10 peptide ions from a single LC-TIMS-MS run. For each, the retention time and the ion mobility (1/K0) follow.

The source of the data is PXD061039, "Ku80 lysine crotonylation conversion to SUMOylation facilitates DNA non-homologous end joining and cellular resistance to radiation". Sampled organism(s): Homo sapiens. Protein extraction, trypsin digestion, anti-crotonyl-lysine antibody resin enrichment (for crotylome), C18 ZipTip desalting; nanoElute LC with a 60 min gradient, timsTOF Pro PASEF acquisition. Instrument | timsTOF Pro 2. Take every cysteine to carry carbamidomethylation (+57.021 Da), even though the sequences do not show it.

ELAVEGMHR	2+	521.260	19.7	0.876
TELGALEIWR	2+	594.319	36.8	0.931
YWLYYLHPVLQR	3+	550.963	49.8	0.877
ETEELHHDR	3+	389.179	9.4	0.718
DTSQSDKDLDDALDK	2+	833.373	22.8	1.058
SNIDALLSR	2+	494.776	35.3	0.851
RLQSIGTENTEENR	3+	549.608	14.0	0.820
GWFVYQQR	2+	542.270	37.5	0.890
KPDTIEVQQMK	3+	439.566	18.8	0.791
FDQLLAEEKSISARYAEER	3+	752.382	42.4	0.999